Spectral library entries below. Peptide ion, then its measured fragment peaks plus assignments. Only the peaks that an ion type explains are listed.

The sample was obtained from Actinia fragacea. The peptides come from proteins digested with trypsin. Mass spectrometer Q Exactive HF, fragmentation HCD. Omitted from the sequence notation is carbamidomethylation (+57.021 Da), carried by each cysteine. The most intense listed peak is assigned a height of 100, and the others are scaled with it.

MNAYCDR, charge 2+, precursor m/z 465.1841
- [104.053,56] <immonium M>
- [133.043,16] <immonium C(cam)>
- [136.076,100] <immonium Y>
- [158.092,8] <y1-NH3>
- [175.119,35] <y1>
- [229.064,10] <b2-NH3>
- [246.090,25] <b2>
- [450.175,32] <y3>
- [613.241,26] <y4>
- [684.275,46] <y5>
- [781.292,21] <y6-NH3>
- [798.317,39] <y6>
Certainty: near certain, 99%

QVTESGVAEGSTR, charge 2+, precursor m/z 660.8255
- [101.071,8] <a1>
- [102.055,10] <immonium E>
- [158.092,7] <y1-NH3>
- [175.119,34] <y1>
- [187.071,10] <int. EG>
- [200.140,54] <a2>
- [210.124,19] <b2-H2O>
- [211.107,8] <b2-NH3>
- [213.087,8] <int. TE-H2O>
- [228.135,26] <b2>
- [231.098,12] <int. TE>
- [311.171,10] <b3-H2O>
- [312.156,20] <b3-NH3>
- [420.220,21] <y4>
- [441.195,7] <b4-NH3>
- [549.266,11] <y5>
- [620.300,46] <y6>
- [651.818,46] <prec-H2O++>
- [719.369,15] <y7>
- [776.391,38] <y8>
- [863.422,62] <y9>
- [992.463,21] <y10>
- [1093.511,100] <y11>
Certainty: near certain, 99%

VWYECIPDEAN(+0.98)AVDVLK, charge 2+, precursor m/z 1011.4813
- [129.103,4] <y1-H2O>
- [133.043,4] <immonium C(cam)>
- [136.076,7] <immonium Y>
- [147.113,4] <y1>
- [159.092,8] <immonium W>
- [258.160,12] <a2>
- [260.197,6] <y2>
- [265.118,3] <int. YE-CO>
- [274.123,3] <int. CI>
- [286.139,4] <int. N(+0.98)AV>
- [286.155,36] <b2>
- [290.082,4] <int. EC>
- [293.113,11] <int. YE>
- [322.156,3] <int. WY-CO>
- [342.131,4] <int. PDE>
- [350.150,7] <int. WY>
- [403.165,3] <int. ECI>
- [413.166,4] <int. PDEA>
- [449.219,9] <b3>
- [453.144,18] <int. YEC>
- [474.292,7] <y4>
- [479.193,6] <int. WYE>
- [566.224,3] <int. YECI>
- [573.361,5] <y5>
- [578.261,6] <b4>
- [599.232,4] <int. PDEAN(+0.98)A>
- [639.222,3] <int. WYEC>
- [644.399,22] <y6>
- [710.294,4] <a5>
- [738.291,7] <b5>
- [759.424,14] <y7>
- [830.463,8] <y8>
- [851.369,3] <b6>
- [941.494,3] <y9-H2O>
- [959.508,8] <y9>
- [1074.538,4] <y10>
- [1153.569,4] <y11-H2O>
- [1171.584,100] <y11>
- [1284.675,9] <y12>
- [1444.686,4] <y13>
- [1736.794,7] <y15>
Certainty: near certain, 99%